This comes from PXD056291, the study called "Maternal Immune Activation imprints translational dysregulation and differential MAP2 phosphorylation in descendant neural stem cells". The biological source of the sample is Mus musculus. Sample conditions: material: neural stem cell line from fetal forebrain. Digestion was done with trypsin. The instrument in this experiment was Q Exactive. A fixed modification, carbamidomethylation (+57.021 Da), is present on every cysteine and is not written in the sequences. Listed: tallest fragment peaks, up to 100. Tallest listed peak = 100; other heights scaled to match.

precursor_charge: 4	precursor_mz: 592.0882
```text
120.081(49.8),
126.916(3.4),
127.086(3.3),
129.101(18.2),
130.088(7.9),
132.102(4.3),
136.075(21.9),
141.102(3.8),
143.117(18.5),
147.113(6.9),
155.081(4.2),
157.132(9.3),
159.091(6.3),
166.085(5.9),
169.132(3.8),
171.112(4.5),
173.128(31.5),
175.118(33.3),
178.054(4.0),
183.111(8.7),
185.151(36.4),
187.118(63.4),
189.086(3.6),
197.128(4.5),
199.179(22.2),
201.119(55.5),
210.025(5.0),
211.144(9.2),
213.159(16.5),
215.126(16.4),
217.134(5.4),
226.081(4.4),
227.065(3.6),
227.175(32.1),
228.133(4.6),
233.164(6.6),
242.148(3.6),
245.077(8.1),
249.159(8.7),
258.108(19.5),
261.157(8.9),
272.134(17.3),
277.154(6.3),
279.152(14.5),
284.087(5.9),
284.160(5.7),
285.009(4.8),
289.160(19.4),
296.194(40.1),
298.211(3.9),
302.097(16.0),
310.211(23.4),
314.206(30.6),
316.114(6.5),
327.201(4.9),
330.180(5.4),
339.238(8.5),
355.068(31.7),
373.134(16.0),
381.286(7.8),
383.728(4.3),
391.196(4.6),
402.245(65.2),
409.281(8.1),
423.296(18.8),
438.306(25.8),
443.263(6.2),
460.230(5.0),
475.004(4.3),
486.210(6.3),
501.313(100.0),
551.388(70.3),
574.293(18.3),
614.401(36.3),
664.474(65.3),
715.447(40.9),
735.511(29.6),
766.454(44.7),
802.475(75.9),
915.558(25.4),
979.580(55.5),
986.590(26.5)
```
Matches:
* KPLVIIAEDVDGEALSTLVLNR | high
Modified residues: none
Molecular formula: C105H181N27O34
Monoisotopic mass: 2364.3264 Da
Bonds covered: 15 of 21
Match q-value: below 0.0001
Observed mass: 2364.324 Da
Stretches of unproven order: K1-L3, E8-D9, V10-E13
Fragment ions:
175.118  y1
189.086  int(ST)
199.179  int(II-CO)
211.144  b4-NH3++
213.159  int(LV)
227.065  int(ED-H2O)
227.175  int(II)
228.133  int(LN)
245.077  int(ED)
258.108  int(GEA)
272.134  y2-NH3
284.087  int(DGE-H2O)
289.160  y2
296.194  int(TLV-H2O)
298.211  int(IIA)
302.097  int(DGE)
310.211  int(PLV)
314.206  int(TLV)
316.114  int(AED)
327.201  int(VLN)
339.238  b3
373.134  int(DGEA)
402.245  y3
423.296  int(PLVI)
438.306  b4
501.313  y4
551.388  b5
614.401  y5
664.474  b6
715.447  y6
735.511  b7
802.475  y7
915.558  y8
979.580  b9
986.590  y9